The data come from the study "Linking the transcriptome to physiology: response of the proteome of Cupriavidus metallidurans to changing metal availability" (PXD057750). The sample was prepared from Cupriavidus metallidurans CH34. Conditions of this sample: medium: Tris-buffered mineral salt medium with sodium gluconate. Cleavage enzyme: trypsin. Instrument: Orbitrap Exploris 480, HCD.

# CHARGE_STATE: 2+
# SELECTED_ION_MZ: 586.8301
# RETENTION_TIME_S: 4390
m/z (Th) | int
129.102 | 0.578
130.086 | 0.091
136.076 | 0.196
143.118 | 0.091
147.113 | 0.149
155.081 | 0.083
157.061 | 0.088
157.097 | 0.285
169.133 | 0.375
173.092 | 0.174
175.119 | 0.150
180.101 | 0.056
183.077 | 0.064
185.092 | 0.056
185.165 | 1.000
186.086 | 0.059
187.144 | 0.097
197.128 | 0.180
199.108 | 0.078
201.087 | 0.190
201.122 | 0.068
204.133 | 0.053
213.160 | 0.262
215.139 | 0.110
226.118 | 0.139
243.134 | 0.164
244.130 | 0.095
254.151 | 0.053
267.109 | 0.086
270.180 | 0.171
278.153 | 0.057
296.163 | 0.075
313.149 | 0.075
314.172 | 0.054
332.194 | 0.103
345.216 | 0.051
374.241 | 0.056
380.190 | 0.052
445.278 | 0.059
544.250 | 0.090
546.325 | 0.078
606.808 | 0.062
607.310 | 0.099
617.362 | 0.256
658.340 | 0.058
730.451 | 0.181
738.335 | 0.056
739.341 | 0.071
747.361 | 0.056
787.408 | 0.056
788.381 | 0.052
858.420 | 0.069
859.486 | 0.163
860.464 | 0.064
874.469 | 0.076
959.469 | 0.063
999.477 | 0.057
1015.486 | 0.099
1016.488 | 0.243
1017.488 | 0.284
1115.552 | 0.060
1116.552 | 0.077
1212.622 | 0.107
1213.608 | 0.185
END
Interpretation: EALEIATLGGAK - 0.99
PTMs: none
Elemental formula: C51H89N13O18
Calculated monoisotopic mass: 1171.6449 Da
Precursor error: +0.7 ppm
Protein's organism: Cupriavidus metallidurans
Observed mass: 1171.646 Da
Order not shown by the fragments: E1-A2, G9-A11
Marked peaks: y1-H2O at 129.102, y1-NH3 at 130.086, y1 at 147.113, a2 at 173.092, b2-H2O at 183.077, internal GGA at 186.086, b2 at 201.087, y2-NH3 at 201.122, b3-H2O at 296.163, b3 at 314.172, y4 at 332.194, y5 at 445.278, y6 at 546.325, y7 at 617.362, y8 at 730.451, y9 at 859.486